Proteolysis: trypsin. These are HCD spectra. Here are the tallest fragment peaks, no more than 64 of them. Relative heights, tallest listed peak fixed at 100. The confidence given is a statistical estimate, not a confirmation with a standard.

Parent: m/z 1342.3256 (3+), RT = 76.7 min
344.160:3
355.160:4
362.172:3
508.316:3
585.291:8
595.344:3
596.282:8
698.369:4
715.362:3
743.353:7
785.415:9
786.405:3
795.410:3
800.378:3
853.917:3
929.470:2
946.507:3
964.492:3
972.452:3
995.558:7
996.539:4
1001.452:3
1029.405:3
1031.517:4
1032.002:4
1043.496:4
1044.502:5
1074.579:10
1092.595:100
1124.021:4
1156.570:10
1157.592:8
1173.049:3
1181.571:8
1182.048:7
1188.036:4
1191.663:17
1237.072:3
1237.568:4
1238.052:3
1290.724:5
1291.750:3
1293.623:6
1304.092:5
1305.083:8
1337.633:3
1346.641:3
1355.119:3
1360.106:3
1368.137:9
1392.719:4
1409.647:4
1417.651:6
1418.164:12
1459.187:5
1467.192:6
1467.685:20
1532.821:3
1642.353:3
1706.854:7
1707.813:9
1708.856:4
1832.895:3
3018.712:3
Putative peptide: (+42.01)-ATFPHFGTAAIHVGQEPEQWDMNQVVPPISLSSTYK (high, 99%)
Modifications: acetylation on the N-terminus
Matched intensity: 69%
Bond coverage: 21 of 35
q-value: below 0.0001
Peak assignments: 344.160 is b(3)-H2O | 355.160 is QEP internal | 362.172 is b(3) | 508.316 is PPISL internal | 585.291 is y(5) | 595.344 is PPISLS internal | 596.282 is b(5) | 698.369 is y(6) | 715.362 is a(6) | 743.353 is b(6) | 785.415 is y(7) | 800.378 is b(7) | 853.917 is b(16)++ | 972.452 is b(9) | 995.558 is y(9) | 1043.496 is b(10) | 1044.502 is b(10) isotope | 1074.579 is y(10)-H2O | 1092.595 is y(10) | 1124.021 is b(20)++ | 1156.570 is b(11) | 1173.049 is b(21)-NH3++ | 1181.571 is b(21)++ | 1191.663 is y(11) | 1238.052 is b(22)-H2O++ | 1290.724 is y(12) | 1293.623 is b(12) | 1304.092 is b(23)++ | 1368.137 is b(24)++ | 1392.719 is b(13) | 1417.651 is b(25)++ | 1418.164 is b(25)++ isotope | 1467.192 is b(26)++ | 1532.821 is y(14) | 1706.854 is b(16)